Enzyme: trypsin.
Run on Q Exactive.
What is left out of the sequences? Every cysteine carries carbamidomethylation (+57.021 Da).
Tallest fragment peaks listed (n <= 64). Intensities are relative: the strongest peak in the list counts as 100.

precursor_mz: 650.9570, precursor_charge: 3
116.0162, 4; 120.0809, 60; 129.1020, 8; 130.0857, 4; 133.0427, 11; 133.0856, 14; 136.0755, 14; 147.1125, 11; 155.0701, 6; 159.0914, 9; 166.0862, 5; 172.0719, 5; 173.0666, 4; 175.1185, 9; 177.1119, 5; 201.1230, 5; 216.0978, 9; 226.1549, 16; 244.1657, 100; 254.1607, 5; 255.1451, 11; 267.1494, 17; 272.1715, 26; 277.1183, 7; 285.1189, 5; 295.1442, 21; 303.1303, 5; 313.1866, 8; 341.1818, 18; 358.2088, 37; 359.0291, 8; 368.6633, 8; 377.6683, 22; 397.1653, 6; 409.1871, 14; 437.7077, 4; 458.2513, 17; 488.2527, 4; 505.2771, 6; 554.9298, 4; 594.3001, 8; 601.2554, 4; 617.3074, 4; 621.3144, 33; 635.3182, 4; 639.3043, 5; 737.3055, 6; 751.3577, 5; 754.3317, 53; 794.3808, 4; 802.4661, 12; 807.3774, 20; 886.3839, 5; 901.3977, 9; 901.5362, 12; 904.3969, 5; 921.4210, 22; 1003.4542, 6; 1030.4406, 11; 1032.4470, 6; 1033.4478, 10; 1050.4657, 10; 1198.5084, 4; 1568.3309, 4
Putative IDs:
1. CPRPQDFENGEYWPR (confidence 0.99)
Modifications: only the fixed ones | Calculated monoisotopic mass: 1949.8479 Da | Intensity explained: 49% | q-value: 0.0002 | Order not fixed by the main ion series: C1-Q5
Fragment matches: [(175.1185, "y1"), (272.1715, "y2"), (458.2513, "y3"), (621.3144, "y4"), (807.3774, "y6"), (921.4210, "y7"), (1050.4657, "y8"), (639.3043, "b5"), (754.3317, "b6"), (377.6683, "b6^2+"), (901.3977, "b7"), (1030.4406, "b8"), (601.2554, "b10^2+"), (254.1607, "y2-18"), (255.1451, "y2-17"), (904.3969, "y7-17"), (1032.4470, "y8-18"), (397.1653, "b3-17"), (737.3055, "b6-17"), (368.6633, "b6-18^2+"), (133.0427, "a1"), (172.0719, "int. NG"), (277.1183, "int. FE"), (594.3001, "int. PRPQD"), (120.0809, "F immonium"), (136.0755, "Y immonium"), (159.0914, "W immonium")]